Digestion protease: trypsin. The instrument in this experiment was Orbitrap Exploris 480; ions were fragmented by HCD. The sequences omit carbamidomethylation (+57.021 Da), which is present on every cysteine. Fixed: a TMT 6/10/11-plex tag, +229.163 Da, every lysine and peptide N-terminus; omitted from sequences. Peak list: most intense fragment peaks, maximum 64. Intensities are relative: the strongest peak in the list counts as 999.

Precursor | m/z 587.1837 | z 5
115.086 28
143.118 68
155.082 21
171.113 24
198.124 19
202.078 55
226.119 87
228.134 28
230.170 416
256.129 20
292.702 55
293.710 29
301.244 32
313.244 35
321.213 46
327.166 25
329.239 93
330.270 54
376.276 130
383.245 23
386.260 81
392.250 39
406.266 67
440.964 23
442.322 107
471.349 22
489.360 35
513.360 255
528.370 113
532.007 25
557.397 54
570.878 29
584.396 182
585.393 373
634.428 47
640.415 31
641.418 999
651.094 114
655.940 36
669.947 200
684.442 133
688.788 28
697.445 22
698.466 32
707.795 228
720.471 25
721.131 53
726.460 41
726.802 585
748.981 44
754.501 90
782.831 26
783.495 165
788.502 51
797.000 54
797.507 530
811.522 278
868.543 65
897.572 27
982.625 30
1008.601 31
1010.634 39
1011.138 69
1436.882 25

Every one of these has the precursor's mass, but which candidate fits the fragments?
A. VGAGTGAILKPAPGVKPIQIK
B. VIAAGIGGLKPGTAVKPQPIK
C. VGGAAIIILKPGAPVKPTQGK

Answer: B
A count of matched b and y ions gives 5 for A, 23 for B and 6 for C.

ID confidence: almost certain
Peak annotations: {"641.418": "b5", "726.802": "y15^3", "797.507": "b13^2", "230.170": "whole tag", "585.393": "int GGLK", "811.522": "b7", "513.360": "b3", "707.795": "b16^3", "669.947": "b10^2", "584.396": "b4", "783.495": "int PGTAVK", "376.276": "y1", "651.094": "y12^3", "528.370": "int GLK", "442.322": "b2", "329.239": "b1", "754.501": "b6", "226.119": "int PQ", "143.118": "int GI-CO", "406.266": "y5^2", "868.543": "b8", "788.502": "b13-H2O^2", "634.428": "y7^2", "748.981": "y10^2", "489.360": "y2", "301.244": "a1", "293.710": "y3^2", "228.134": "int GIG", "688.788": "y13^3", "782.831": "b18^3", "532.007": "y11^3", "720.471": "y9^2", "327.166": "int PGTA", "171.113": "int GI", "471.349": "y2-H2O", "697.445": "y4-NH3", "155.082": "int PG", "256.129": "int PGT", "198.124": "int PQ-CO"}